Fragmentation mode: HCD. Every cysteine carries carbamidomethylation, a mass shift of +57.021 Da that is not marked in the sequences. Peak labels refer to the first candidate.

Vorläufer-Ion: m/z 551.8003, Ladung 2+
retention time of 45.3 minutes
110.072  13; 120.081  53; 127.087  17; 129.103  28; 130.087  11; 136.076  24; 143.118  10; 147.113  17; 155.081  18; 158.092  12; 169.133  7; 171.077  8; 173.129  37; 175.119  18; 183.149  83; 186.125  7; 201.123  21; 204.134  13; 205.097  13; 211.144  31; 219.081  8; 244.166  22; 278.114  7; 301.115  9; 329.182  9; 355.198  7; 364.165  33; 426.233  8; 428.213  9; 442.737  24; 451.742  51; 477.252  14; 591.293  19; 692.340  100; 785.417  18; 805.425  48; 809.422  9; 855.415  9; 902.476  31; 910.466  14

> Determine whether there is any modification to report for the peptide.
No modification to report.

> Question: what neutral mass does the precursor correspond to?
1101.586 Da, calculated as (m/z − 1.00728) × 2.

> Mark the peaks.
y1 +K 147.113
y2 +G 204.134
y3 +C 364.165
y4 +L 477.252
y5 +N 591.293
y6 +T 692.340
y7 +L 805.425
y8 +P 902.476
y8^2+ 451.742
b2 +LS 201.123
y1-H2O 129.103
y1-NH3 130.087
y2-H2O 186.125
y8-H2O^2+ 442.737
a2 173.129
int. PL-CO 183.149
int. PL 211.144
int. LTN 329.182
int. PLTN 426.233

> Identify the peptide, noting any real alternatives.
  LSPLTNLCGK: 99%

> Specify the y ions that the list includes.
y1, y2, y3, y4, y5, y6, y7 and y8.

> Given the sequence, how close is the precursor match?
By calculation the m/z is 551.7999, which means an error of +0.7 ppm.

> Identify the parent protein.
All-trans-retinol dehydrogenase [NAD(+)] ADH4 (ADH4, P08319), residues 106 to 115.